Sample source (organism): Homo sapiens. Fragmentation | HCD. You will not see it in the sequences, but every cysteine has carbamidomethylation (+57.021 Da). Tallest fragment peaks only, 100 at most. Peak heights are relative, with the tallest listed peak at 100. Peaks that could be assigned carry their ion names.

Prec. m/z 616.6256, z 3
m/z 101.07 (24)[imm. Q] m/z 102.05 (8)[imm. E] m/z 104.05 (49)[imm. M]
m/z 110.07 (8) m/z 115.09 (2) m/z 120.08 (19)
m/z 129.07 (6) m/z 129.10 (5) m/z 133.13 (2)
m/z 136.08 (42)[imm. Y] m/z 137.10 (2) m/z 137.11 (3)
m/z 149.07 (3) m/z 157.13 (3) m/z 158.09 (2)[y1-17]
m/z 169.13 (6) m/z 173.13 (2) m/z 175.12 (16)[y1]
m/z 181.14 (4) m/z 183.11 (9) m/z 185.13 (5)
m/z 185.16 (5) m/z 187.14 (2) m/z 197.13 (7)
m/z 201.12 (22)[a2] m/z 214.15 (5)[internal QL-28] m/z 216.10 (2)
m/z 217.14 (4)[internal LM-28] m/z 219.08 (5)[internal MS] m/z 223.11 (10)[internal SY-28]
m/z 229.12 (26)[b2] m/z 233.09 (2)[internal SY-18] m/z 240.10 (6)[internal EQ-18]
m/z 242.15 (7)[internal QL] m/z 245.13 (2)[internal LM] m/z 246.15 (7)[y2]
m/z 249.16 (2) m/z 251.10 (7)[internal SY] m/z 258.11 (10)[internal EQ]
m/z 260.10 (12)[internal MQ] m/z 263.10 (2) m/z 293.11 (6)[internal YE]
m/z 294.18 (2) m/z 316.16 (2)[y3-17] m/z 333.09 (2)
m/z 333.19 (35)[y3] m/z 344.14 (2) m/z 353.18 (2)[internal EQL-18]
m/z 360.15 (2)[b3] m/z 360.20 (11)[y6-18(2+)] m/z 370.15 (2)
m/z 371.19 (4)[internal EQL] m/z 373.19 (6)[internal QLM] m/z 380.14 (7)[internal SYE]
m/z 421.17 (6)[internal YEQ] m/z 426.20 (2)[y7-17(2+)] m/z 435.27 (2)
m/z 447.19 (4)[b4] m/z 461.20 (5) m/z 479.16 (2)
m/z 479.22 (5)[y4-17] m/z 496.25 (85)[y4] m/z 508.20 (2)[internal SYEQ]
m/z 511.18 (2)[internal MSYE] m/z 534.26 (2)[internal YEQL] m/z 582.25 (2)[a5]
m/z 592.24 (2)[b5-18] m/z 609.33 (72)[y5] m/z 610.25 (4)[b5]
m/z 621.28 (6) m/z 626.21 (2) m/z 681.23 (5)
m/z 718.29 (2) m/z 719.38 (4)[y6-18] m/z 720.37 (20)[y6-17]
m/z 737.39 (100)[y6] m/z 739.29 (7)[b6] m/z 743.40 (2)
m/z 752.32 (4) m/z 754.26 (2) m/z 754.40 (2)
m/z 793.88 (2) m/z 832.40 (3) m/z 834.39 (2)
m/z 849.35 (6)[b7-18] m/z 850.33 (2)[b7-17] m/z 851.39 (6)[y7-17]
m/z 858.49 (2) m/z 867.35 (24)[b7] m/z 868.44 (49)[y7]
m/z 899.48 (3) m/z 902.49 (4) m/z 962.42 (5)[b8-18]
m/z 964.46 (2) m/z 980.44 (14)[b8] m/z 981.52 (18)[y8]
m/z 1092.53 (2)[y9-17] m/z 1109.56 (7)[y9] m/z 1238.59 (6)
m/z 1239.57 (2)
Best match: LDMSYEQLMQLYSAR
Confidence: high
Modifications: none; Elemental formula: C80H126N20O26S2; Precursor error: -2.4 ppm; Matched intensity: 83%; Cleavages seen: 13 of 14; Protein match: Small ribosomal subunit protein uS19 (RPS15, P62841); Species: Homo sapiens; Neutral mass: 1846.855 Da; Order taken from the database: L1-D2